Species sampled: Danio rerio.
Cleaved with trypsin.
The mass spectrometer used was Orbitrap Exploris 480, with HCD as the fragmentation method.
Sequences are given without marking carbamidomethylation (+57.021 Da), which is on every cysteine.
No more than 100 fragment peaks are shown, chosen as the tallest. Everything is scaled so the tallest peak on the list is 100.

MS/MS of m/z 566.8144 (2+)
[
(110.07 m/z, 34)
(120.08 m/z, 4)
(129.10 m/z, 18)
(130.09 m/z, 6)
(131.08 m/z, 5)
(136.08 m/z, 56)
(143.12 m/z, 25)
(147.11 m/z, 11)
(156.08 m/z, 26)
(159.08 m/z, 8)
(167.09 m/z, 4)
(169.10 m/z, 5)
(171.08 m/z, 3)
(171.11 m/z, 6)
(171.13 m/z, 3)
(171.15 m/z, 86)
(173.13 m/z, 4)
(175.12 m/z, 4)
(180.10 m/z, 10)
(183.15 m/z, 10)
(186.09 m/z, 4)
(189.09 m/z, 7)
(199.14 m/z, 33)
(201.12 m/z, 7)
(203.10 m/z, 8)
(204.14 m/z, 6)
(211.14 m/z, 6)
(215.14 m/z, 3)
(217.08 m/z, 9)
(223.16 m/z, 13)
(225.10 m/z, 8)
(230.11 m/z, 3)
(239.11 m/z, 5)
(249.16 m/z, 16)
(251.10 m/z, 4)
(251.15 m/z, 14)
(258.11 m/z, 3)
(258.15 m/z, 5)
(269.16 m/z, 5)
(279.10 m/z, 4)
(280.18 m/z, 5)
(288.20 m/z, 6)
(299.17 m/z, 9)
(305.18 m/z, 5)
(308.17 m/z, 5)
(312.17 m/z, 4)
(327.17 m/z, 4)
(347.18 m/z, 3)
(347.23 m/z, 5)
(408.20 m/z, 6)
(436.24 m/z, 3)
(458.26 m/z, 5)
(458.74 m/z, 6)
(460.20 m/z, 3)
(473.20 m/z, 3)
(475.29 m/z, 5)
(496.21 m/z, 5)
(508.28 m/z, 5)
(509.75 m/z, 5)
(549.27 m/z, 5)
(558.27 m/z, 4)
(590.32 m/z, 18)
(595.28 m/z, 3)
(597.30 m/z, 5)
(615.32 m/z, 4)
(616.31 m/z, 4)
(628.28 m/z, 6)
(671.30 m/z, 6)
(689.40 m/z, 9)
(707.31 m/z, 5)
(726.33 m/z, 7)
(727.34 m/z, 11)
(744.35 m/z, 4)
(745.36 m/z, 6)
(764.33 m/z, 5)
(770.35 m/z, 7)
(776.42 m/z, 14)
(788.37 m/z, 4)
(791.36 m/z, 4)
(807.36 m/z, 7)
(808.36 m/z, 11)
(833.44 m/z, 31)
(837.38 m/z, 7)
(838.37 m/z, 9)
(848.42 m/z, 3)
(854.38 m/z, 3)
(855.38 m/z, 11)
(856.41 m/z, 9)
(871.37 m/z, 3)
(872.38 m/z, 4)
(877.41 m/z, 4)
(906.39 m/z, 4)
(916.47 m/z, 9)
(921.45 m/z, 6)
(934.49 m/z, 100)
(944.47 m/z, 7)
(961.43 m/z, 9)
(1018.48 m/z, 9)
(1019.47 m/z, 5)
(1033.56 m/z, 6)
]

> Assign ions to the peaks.
129.10: y1-H2O
130.09: y1-NH3
147.11: y1
171.15: a2
199.14: b2
258.15: internal VTG
347.23: y3
458.26: y4-NH3
458.74: y9-H2O²⁺
475.29: y4
508.28: y10-H2O²⁺
590.32: y5
776.42: y7
833.44: y8
916.47: y9-H2O
934.49: y9
1033.56: y10

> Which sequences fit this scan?
VVTGSVDQTVK [very high, 99%]

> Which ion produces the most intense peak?
m/z 934.49 = y9; the last 9 residues (TGSVDQTVK), charge 1+.